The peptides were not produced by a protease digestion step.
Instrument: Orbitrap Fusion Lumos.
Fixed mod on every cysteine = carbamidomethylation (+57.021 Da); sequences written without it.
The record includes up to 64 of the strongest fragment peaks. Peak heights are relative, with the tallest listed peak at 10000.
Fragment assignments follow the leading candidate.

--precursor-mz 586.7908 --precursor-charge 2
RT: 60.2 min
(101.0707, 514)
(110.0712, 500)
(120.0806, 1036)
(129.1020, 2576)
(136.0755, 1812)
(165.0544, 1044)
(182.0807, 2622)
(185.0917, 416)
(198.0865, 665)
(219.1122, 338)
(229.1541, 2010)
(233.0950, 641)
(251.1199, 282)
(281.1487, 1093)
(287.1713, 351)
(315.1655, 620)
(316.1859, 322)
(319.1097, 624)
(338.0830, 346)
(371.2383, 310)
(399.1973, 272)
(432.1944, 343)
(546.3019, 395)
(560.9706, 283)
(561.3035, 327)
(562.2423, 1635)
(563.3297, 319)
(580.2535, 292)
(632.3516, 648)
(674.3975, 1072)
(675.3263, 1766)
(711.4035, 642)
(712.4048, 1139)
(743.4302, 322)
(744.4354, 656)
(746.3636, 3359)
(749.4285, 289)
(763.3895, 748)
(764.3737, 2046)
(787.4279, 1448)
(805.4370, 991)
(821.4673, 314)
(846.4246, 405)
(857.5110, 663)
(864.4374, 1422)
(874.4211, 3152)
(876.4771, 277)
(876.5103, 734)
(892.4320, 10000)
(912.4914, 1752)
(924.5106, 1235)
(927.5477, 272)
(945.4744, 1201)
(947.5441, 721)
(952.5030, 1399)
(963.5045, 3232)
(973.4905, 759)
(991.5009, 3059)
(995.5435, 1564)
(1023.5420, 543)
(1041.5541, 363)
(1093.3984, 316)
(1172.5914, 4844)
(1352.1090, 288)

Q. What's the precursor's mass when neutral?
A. 1171.567 Da, i.e. (m/z − 1.00728) × 2.

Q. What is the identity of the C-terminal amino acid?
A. Tyrosine (Y).

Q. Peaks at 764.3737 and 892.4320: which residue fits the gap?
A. Peak-to-peak difference 128.0583; matches glutamine (Q), residue mass 128.0586.

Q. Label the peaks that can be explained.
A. {"182.0807": "y1 +Y", "281.1487": "y2 +V", "749.4285": "y6", "912.4914": "y7 +Y", "580.2535": "b4", "764.3737": "b6 +LA", "892.4320": "b7 +Q", "991.5009": "b8 +V", "562.2423": "b4-H2O", "675.3263": "b5-H2O", "746.3636": "b6-H2O", "874.4211": "b7-H2O", "973.4905": "b8-H2O", "233.0950": "a2", "864.4374": "a7", "963.5045": "a8", "101.0707": "immonium Q", "136.0755": "immonium Y"}

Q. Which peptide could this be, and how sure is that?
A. {"EMYRLAQVY": "99%"}

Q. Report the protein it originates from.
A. Kelch-like protein 42 (KLHL42, Q9P2K6, Homo sapiens), residues 132 to 140.

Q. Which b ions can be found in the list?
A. b4, b6, b7 and b8.

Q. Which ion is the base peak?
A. The peak at m/z 892.4320 is the ion b7, which here means the first 7 residues (EMYRLAQ), charge 1+.

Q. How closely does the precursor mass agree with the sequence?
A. We calculate m/z 586.7921, so the error is -2.2 ppm.